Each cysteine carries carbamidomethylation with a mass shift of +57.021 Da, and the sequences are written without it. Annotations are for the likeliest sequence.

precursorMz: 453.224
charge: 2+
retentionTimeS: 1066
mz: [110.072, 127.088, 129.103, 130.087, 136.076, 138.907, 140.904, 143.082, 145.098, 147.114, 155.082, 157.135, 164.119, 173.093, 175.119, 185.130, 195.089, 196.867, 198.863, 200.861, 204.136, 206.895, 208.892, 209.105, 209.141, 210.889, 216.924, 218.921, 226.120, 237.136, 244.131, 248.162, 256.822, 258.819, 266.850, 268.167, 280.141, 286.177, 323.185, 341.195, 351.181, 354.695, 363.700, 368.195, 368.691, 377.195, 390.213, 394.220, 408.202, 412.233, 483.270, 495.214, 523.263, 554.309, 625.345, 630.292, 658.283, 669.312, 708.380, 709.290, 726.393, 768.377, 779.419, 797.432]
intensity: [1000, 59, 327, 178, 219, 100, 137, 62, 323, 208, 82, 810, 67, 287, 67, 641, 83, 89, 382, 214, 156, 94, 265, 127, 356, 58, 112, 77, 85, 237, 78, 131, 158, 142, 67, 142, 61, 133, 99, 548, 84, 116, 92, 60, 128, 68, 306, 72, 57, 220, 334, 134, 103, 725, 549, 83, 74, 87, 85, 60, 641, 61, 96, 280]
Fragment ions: 110.072 [Imm-H], 209.141 [a2], 129.103 [y1-H2O], 237.136 [b2], 136.076 [Imm-Y], 147.114 [y1], 130.087 [y1-NH3], 495.214 [b4], 248.162 [y2], 669.312 [y5], 630.292 [a5], 658.283 [b5], 768.377 [y6]
Possible peptides:
#1 HVEEYTK, probability 99%
PTMs: none; Formula: C40H60N10O14; Monoisotopic mass: 904.4290 Da; Cleavages seen: 5 of 6; Protein: Serine/threonine-protein kinase TOR (TOR1, A0A1D8PHX3); Protein's organism: Candida albicans

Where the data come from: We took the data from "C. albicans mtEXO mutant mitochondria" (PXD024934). This one is from Candida albicans. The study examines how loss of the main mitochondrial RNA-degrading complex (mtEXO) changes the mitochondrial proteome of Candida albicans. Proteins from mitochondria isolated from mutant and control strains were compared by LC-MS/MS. Sample details: material: isolated mitochondria; extract: FASP trypsin digest. The peptides result from digestion with trypsin. Instrument = LTQ Orbitrap Elite; fragmentation = HCD.